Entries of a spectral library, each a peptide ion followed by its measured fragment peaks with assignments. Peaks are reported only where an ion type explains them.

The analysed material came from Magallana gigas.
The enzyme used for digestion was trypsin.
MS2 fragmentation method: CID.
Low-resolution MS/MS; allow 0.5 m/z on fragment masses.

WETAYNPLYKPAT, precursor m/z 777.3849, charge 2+
288.2   15.87 "y3"
416.3   30.74 "y4"
470.2   18.57 "b4-H2O"
579.3   18.64 "y5"
651.3   11.54 "b5"
748.3   16.34 "b6-NH3"
765.2   32.41 "b6"
766.3   12.19 "b6 13C"
768.6   100.00 "precursor-H2O^2"
789.5   42.85 "y7"
790.5   11.16 "y7 13C"
903.5   39.81 "y8"
904.6   19.40 "y8 13C"
975.5   11.23 "b8"
1066.5   19.90 "y9"
1121.5   17.42 "b9-NH3"
1137.6   14.24 "y10"
1138.6   32.19 "b9"
1139.5   17.16 "b9 13C"
1238.7   30.25 "y11"
1239.7   13.51 "y11 13C"
1266.6   30.01 "b10"
1267.6   15.85 "b10 13C"
Conf.: 0.99

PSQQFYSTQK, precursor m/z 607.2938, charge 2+
295.2   6.09 "b3-H2O"
376.3   5.99 "y3"
441.3   10.12 "b4"
463.3   23.40 "y4"
515.5   29.32 "y8^2"
570.4   7.01 "b5-H2O"
588.4   20.19 "b5"
598.5   100.00 "precursor-H2O^2"
626.3   21.31 "y5"
734.4   14.73 "b6-NH3"
751.4   9.92 "b6"
755.4   20.58 "y6-H2O"
773.4   25.68 "y6"
774.4   10.37 "y6 13C"
901.5   21.18 "y7"
902.5   9.27 "y7 13C"
1012.5   6.09 "y8-NH3"
1029.5   15.27 "y8"
1030.5   6.54 "y8 13C"
1116.6   9.01 "y9"
Conf.: 0.99

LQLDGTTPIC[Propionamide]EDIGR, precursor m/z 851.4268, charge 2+
242.2   2.31 "b2"
355.3   3.15 "b3"
460.3   5.78 "y4"
470.3   7.76 "b4"
589.3   6.79 "y5"
610.4   5.55 "b6-H2O"
628.4   4.82 "b6"
711.4   16.49 "b7-H2O"
722.1   10.38 "y13-H2O^2"
729.4   16.35 "b7"
731.0   32.93 "y13^2"
763.4   20.46 "y6"
764.4   5.14 "y6 13C"
842.4   16.61 "precursor-H2O^2"
921.6   4.95 "b9-H2O"
939.5   4.09 "b9"
973.5   100.00 "y8"
974.4   33.30 "y8 13C"
1074.5   33.79 "y9"
1075.5   13.04 "y9 13C"
1095.5   1.94 "b10-H2O"
1113.6   2.35 "b10"
1175.6   5.45 "y10"
1176.5   2.51 "y10 13C"
1214.6   2.47 "y11-H2O"
1232.6   20.43 "y11"
1233.6   9.48 "y11 13C"
1242.6   2.74 "b11"
1347.6   14.66 "y12"
1348.6   7.24 "y12 13C"
1357.6   3.04 "b12"
1452.7   2.94 "b13-H2O"
1460.7   14.54 "y13"
1461.7   10.80 "y13 13C"
1470.7   2.30 "b13"
1471.7   2.25 "b13 13C"
Conf.: 0.90

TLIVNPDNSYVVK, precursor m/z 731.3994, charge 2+
215.2   4.33 "b2"
327.3   3.35 "y3-H2O"
328.3   15.53 "b3"
399.4   3.14 "a4"
427.4   10.48 "b4"
518.3   6.35 "y9^2"
523.3   6.75 "b5-H2O"
541.4   15.93 "b5"
624.5   30.40 "y11^2"
722.7   19.46 "precursor-H2O^2"
921.5   100.00 "y8"
922.5   24.76 "y8 13C"
1035.5   64.16 "y9"
1036.5   17.42 "y9 13C"
1134.6   33.20 "y10"
1135.6   11.30 "y10 13C"
1199.6   3.33 "b11-NH3"
1216.6   3.41 "b11"
1247.7   7.93 "y11"
1315.6   3.05 "b12"
Conf.: 0.99